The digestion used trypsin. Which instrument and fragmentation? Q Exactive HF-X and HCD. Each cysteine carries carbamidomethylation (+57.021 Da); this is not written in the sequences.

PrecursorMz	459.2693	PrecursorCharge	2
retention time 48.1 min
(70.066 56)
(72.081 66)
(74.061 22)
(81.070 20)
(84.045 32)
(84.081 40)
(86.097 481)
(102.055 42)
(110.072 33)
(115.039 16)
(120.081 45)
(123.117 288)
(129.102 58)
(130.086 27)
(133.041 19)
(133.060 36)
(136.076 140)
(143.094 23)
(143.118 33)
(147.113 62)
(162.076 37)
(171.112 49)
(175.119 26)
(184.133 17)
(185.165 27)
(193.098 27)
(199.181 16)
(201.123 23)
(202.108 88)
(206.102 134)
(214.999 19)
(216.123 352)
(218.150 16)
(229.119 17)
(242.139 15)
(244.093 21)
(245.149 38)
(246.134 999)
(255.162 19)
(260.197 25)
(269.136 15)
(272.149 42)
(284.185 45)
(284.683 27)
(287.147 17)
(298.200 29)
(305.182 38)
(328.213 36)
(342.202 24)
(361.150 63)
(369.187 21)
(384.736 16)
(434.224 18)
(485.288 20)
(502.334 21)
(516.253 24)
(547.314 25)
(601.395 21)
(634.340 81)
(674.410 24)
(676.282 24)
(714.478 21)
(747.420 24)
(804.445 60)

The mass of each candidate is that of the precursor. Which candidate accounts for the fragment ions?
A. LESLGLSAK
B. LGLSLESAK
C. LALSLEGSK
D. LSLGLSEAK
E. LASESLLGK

Select B (LGLSLESAK).

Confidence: near certain
Interpreted peaks:
- 147.113: y_1
- 218.150: y_2
- 305.182: y_3
- 434.224: y_4
- 547.314: y_5
- 634.340: y_6
- 747.420: y_7
- 804.445: y_8
- 171.112: b_2
- 129.102: y_1-H2O
- 130.086: y_1-NH3
- 201.123: y_2-NH3
- 143.118: a_2
- 84.045: immonium E-H2O
- 84.081: immonium K-NH3
- 86.097: immonium L/I
- 102.055: immonium E